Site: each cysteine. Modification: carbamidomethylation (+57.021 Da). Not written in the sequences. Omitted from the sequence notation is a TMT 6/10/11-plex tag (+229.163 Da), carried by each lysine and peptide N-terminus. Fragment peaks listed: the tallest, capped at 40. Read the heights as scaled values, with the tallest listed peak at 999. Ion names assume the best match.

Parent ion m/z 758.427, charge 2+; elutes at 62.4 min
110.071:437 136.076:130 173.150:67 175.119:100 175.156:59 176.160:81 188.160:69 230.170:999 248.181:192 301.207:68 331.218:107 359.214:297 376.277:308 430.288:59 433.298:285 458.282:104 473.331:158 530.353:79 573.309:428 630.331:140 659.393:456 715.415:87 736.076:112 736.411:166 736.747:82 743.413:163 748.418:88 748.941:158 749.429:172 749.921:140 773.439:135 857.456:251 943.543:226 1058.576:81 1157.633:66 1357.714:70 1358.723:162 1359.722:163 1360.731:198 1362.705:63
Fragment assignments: {"y_1 +K": 376.277, "y_2 +G": 433.298, "y_4 +PE": 659.393, "y_5 +N": 773.439, "y_7 +GL": 943.543, "y_8 +D": 1058.576, "y_9 +V": 1157.633, "b_1 +E": 359.214, "b_2 +V": 458.282, "b_3 +D": 573.309, "b_4 +G": 630.331, "b_5 +L": 743.413, "b_6 +N": 857.456, "a_1": 331.218, "a_2": 430.288, "a_5": 715.415, "whole tag": 230.170}
Candidate: EVDGLNPEGK (99%)
PTMs: only the fixed ones; Calculated monoisotopic mass: 1514.8346 Da; Matched intensity: 58%; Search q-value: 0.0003; Protein's organism: Bos taurus; Observed mass: 1514.839 Da; Stretches of unproven order: P7-E8

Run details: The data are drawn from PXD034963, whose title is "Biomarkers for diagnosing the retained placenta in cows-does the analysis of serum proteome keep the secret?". The origin of the sample is Bos taurus. Serum proteins (35 µg) reduced with DTT, alkylated with iodoacetamide, acetone-precipitated, trypsin-digested, TMT sixplex labelled with pooled internal standard; nanoLC on C18 50 cm column, 120 min gradient, Q Exactive DDA. Recorded for this sample: material: serum; time: 12-24 h after calving; mixed groups: retained placenta and physiologic puerperium samples plus pooled internal standard. The proteins had been digested by trypsin. Recorded on Q Exactive.